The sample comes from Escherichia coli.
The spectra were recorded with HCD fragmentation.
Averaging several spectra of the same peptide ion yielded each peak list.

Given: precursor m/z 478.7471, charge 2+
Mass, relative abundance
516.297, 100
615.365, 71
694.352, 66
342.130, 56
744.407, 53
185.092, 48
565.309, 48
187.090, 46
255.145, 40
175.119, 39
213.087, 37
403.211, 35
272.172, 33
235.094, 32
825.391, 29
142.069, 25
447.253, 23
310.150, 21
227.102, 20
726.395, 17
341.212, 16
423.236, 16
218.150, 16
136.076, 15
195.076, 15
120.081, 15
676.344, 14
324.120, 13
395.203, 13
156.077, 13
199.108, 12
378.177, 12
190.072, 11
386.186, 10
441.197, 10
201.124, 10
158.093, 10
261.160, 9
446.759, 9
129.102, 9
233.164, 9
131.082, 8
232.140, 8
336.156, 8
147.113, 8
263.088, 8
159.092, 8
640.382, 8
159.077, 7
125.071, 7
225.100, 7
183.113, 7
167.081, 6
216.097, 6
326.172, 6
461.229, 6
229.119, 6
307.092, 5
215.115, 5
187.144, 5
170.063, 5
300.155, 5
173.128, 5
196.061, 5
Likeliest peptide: DPEVIMPR
Probability: 0.99
Modified residues: none; Molecular formula: C41H69N11O13S; Theoretical neutral mass: 955.4797 Da; Explained intensity: 51%; Cleavages seen: 6 of 7; Stretches of unproven order: D1-P2
Fragment assignments: 158.093 = y1-NH3, 175.119 = y1, 185.092 = a2, 195.076 = b2-H2O, 199.108 = internal PE-CO, 201.124 = internal EV-CO, 213.087 = b2, 227.102 = internal PE, 229.119 = internal EV, 255.145 = y2-NH3, 272.172 = y2, 324.120 = b3-H2O, 326.172 = internal PEV, 342.130 = b3, 386.186 = y3-NH3, 403.211 = y3, 441.197 = b4, 516.297 = y4, 615.365 = y5, 726.395 = y6-H2O, 744.407 = y6